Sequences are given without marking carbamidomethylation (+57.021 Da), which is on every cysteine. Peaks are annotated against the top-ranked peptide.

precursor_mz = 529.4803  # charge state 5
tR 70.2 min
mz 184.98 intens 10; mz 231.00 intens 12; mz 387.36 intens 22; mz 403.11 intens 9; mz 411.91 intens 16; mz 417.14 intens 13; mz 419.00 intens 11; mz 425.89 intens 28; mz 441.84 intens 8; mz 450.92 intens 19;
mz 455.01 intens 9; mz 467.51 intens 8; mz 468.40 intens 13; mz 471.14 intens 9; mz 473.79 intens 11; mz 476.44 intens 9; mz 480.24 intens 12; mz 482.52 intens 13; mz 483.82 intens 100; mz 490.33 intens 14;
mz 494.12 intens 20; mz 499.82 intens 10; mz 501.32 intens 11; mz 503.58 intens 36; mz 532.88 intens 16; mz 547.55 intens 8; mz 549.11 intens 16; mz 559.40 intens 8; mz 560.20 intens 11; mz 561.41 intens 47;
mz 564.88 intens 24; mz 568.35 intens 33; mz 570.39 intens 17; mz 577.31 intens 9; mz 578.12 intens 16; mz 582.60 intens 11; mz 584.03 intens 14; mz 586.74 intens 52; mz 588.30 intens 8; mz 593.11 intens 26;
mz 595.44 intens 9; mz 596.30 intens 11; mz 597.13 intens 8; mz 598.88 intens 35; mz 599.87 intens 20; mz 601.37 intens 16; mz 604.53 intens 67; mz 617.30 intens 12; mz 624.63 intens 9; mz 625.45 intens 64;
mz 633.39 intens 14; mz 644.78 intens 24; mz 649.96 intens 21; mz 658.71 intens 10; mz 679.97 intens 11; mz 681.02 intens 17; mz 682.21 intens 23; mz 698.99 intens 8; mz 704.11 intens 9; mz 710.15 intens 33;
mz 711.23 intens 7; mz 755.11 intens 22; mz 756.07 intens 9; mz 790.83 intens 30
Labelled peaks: {"y3+": 387.36, "y5+": 625.45, "y13++": 755.11, "y13+++": 503.58, "y15+++": 561.41, "y16+++": 598.88, "y19+++": 710.15, "b2+": 231.00, "b8++": 425.89, "b9++": 482.52, "b10++": 532.88, "b11++": 568.35, "y8-H2O++": 441.84, "b11-H2O++": 559.40, "b6-H2O+ or y10++": 596.30}
Best candidate: DDASKPVHLTAFLGYKAGM[Oxidation]THIVR
Match confidence: confident
Modified residues: oxidation on M19
Theoretical neutral mass: 2642.3639 Da
Error: +0.5 ppm
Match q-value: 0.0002
Order taken from the database: A3-K5, P6-H8, F12-M19, T20-H21, I22-R24

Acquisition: The analysed material came from Schizosaccharomyces pombe OY26. The sample: strain: oy26; material: whole cell lysate; extract: in-gel digest with AspN. Protease used: Asp-N. The peptide ions were fragmented by CID; the mass spectrometer was LTQ Orbitrap Elite. Fragment masses are of low resolution, good to about 0.5 m/z.